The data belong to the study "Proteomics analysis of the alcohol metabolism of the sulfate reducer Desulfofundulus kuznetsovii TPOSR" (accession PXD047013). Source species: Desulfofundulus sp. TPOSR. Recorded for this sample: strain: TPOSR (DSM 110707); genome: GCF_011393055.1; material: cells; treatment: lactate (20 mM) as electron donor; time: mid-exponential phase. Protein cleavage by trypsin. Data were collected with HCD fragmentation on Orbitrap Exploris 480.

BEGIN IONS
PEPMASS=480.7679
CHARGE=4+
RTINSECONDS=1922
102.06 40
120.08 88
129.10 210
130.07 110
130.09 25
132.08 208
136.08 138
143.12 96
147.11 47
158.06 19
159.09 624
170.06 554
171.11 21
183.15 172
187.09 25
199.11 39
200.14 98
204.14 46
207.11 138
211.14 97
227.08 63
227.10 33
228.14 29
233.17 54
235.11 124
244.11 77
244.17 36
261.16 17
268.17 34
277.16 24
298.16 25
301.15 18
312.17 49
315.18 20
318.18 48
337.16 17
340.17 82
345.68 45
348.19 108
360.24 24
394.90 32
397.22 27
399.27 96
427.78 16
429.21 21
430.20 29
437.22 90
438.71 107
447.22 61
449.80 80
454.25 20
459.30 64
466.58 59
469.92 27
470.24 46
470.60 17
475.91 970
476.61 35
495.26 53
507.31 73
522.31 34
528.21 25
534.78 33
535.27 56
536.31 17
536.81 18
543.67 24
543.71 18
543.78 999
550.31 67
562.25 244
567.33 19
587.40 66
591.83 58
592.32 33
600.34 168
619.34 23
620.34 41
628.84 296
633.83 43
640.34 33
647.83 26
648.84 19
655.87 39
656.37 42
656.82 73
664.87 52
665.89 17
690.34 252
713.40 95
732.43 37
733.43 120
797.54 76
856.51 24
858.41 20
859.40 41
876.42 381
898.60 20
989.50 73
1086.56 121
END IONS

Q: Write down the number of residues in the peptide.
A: Residues: 16.

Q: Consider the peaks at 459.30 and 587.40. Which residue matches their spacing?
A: Gap 128.10: lysine (K), residue mass 128.09.

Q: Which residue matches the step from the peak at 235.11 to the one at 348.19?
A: With a residue mass of 113.08, leucine or isoleucine (L/I) matches the gap of 113.08.

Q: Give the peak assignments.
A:
* 147.11 = y1 +K
* 360.24 = y3 +GR
* 459.30 = y4 +V
* 587.40 = y5 +K
* 797.54 = y7 +PI
* 399.27 = y7++
* 898.60 = y8 +T
* 449.80 = y8++
* 507.31 = y9++ +D
* 600.34 = y10++ +W
* 664.87 = y11++ +E
* 713.40 = y12++ +P
* 235.11 = b2 +AY
* 348.19 = b3 +L
* 495.26 = b4 +F
* 592.32 = b5 +P
* 129.10 = y1-H2O
* 130.09 = y1-NH3
* 591.83 = y10-NH3++
* 655.87 = y11-H2O++
* 656.37 = y11-NH3++
* 207.11 = a2
* 528.21 = PEWD internal
* 102.06 = imm. E
* 120.08 = imm. F
* 136.08 = imm. Y
* 159.09 = imm. W

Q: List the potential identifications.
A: AYLFPEWDTPIKVGRK
ID confidence: 99%
Likely co-fragmented peptide: WGLPIWKDENGK [z=3] - y2 204.14, b2 244.11, y3 318.18, y4 447.22, b4 454.25, y5 562.25, b5 567.33, y6 690.34, y7 876.42, y8 989.50, y9 1086.56